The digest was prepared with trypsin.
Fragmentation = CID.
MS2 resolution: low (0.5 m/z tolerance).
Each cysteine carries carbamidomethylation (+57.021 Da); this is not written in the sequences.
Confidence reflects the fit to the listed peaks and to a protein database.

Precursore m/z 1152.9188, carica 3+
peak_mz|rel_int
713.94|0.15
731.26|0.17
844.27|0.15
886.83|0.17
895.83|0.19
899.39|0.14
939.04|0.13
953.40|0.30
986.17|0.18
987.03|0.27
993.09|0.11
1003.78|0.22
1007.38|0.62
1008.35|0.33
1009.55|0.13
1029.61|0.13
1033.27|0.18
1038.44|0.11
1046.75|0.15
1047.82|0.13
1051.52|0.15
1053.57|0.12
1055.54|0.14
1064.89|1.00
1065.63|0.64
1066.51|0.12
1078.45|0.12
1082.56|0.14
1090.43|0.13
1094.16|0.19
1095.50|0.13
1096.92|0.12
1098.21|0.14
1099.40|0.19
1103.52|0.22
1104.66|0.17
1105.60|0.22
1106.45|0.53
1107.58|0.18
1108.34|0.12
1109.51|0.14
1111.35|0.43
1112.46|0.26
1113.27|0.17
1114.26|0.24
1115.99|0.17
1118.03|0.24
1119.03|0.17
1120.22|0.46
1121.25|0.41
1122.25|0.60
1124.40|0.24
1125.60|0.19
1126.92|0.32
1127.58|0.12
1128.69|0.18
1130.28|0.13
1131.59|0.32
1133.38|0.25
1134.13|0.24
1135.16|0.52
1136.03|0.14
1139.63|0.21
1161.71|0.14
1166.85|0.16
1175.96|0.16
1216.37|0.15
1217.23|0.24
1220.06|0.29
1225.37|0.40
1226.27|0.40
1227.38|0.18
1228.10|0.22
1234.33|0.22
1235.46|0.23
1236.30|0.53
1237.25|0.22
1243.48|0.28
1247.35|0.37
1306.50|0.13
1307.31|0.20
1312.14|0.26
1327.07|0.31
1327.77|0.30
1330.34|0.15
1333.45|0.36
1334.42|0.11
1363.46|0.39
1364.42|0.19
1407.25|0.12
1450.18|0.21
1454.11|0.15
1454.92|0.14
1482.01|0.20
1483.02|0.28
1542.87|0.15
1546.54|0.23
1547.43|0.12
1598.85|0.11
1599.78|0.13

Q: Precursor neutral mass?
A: First m/z − 1.00728, then × 3: 3455.735 Da.

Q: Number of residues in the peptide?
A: 34 amino acid residues.

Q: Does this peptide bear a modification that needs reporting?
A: Yes. Modification list: oxidation on M1.

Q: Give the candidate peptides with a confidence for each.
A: M(+15.99)FAGAGGALGHPPPDSPTLDTSEQVYISSLALLK (prob. 99%)

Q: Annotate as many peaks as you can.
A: y7 = 731.26, y8 = 844.27, b19^2 = 895.83, b20^2 = 953.40, b11 = 986.17, b21^2 = 1003.78, y9 = 1007.38, y9 13C = 1008.35, y20^2 = 1090.43, y10 = 1106.45, y10 13C = 1107.58, b24^2 = 1175.96, b25^2 = 1225.37, y23^2 = 1236.30, y25^2 = 1333.45, b27^2 or y12 = 1363.46, b28^2 = 1407.25, y29^2 = 1482.01, b31^2 = 1542.87

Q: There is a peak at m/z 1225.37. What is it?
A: m/z 1225.37 is assigned as b25^2, that is, the first 25 residues (MFAGAGGALGHPPPDSPTLDTSEQV), charge 2+.

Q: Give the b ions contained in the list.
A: b11, b19, b20, b21, b24, b25, b28 and b31.